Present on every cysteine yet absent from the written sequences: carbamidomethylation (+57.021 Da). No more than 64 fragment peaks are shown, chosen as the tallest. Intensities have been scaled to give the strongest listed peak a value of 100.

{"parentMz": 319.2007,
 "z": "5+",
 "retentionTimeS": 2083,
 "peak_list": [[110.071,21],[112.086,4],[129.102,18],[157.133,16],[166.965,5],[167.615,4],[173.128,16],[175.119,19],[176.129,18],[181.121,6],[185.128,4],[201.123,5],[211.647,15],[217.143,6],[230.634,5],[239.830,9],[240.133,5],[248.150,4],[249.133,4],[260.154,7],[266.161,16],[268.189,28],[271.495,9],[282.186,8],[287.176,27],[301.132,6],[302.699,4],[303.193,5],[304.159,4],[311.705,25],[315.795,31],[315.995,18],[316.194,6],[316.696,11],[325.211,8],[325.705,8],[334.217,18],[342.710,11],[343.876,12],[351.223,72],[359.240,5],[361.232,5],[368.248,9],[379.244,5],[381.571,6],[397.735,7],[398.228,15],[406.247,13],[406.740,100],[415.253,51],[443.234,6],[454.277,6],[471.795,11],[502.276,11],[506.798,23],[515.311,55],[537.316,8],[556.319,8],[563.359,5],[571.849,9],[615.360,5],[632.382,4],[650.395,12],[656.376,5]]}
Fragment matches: 175.119 [y1 +R], 304.159 [y2 +E], 230.634 [y3 2+ +R], 287.176 [y4 2+ +L], 351.223 [y5 2+ +K], 415.253 [y6 2+ +Q], 471.795 [y7 2+ +I], 515.311 [y8 2+ +S], 343.876 [y8 3+], 571.849 [y9 2+ +L], 381.571 [y9 3+], 266.161 [b2 +HK], 379.244 [b3 +I], 282.186 [b5 2+ +AL], 650.395 [b6 +S], 325.705 [b6 2+], 443.234 [y3-NH3], 556.319 [y4-NH3], 342.710 [y5-NH3 2+], 406.247 [y6-H2O 2+], 406.740 [y6-NH3 2+], 506.798 [y8-NH3 2+], 248.150 [b2-H2O], 249.133 [b2-NH3], 361.232 [b3-H2O], 181.121 [b3-H2O 2+], 632.382 [b6-H2O], 316.696 [b6-H2O 2+], 315.795 [precursor-NH3 5+], 157.133 [IA-CO internal], 173.128 [LS-CO internal], 185.128 [IA internal], 201.123 [LS internal], 110.071 [imm H], 112.086 [imm R-NH3], 315.995 [precursor-NH3 5+ isotope], 316.194 [precursor-NH3 5+ 2nd isotope]
Interpretation: HKIALSIQKLRER, 0.99
Mods: none | Intensity explained: 70% | From protein: Protein Smaug homolog 2 (SAMD4B, Q5PRF9) | Neutral mass: 1590.967 Da | Stretches of unproven order: H1-K2

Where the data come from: The sample was taken from Homo sapiens. enzyme=trypsin. Acquired with HCD fragmentation.